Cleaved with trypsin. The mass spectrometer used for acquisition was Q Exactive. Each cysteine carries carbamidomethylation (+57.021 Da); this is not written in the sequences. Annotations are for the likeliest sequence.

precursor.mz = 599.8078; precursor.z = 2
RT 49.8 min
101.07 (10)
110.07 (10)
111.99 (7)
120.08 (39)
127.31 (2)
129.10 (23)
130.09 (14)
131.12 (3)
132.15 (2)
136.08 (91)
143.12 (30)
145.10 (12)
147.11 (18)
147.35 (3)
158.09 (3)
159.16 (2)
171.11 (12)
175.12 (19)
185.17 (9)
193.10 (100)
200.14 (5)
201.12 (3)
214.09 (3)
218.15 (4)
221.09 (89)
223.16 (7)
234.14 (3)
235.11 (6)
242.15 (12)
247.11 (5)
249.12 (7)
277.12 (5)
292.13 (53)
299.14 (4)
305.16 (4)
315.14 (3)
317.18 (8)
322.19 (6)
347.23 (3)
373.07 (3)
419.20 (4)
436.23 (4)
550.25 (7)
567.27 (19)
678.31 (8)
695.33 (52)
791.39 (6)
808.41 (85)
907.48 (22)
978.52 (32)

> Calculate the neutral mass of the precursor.
1197.601 Da, i.e. (m/z − 1.00728) × 2.

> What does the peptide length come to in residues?
It contains 10 residues.

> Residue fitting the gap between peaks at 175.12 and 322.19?
Taking the difference yields 147.07, in agreement with phenylalanine (F), residue mass 147.07.

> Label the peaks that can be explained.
{"immonium Q": 101.07, "immonium F": 120.08, "immonium Y": 136.08, "AV-CO internal": 143.12, "y1-NH3": 158.09, "AV internal": 171.11, "y1": 175.12, "a2": 193.10, "b2": 221.09, "YA internal": 235.11, "LQ internal": 242.15, "b3": 292.13, "y2-NH3": 305.16, "y2": 322.19, "y3-NH3": 419.20, "y3": 436.23, "y4-NH3": 550.25, "y4": 567.27, "y5-NH3": 678.31, "y5": 695.33, "y6-NH3": 791.39, "y6": 808.41, "y7": 907.48, "y8": 978.52}

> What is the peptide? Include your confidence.
GYAVLQMNFR, firm

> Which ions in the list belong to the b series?
b2 and b3.